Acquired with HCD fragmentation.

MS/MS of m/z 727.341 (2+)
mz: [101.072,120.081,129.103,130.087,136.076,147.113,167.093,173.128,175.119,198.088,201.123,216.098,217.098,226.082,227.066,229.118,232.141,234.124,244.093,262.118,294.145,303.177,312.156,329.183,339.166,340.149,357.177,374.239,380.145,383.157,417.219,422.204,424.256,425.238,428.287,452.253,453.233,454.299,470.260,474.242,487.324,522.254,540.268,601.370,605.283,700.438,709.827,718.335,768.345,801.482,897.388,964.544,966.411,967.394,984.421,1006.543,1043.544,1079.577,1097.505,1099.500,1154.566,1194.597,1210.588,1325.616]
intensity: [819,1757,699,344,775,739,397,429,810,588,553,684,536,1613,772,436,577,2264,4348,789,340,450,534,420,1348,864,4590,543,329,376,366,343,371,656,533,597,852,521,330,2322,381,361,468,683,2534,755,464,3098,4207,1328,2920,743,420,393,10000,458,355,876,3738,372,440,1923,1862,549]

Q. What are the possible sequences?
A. QDLLSEYMGNAGR
How sure: 0.99

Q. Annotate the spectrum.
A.
| m/z | ion |
|---|---|
| 984.421 | y9 |
| 357.177 | b3 |
| 244.093 | b2 |
| 768.345 | y7 |
| 1097.505 | y10 |
| 718.335 | precursor-H2O²⁺ |
| 897.388 | y8 |
| 605.283 | y6 |
| 474.242 | y5 |
| 1210.588 | y11 |
| 226.082 | b2-H2O |
| 339.166 | b3-H2O |
| 340.149 | b3-NH3 |
| 453.233 | b4-NH3 |
| 101.072 | a1 |
| 175.119 | y1 |
| 136.076 | Imm-Y |
| 227.066 | b2-NH3 |
| 216.098 | a2 |
| 452.253 | b4-H2O |
| 232.141 | y2 |
| 201.123 | int. LS |
| 1325.616 | y12 |
| 540.268 | b5-NH3 |
| 303.177 | y3 |
| 229.118 | int. DL |
| 173.128 | int. LS-CO |
| 329.183 | a3 |
| 966.411 | y9-H2O |
| 967.394 | y9-NH3 |
| 417.219 | y4 |
| 470.260 | b4 |
| 380.145 | int. SEY |

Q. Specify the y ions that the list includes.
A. y1, y2, y3, y4, y5, y6, y7, y8, y9, y10, y11 and y12.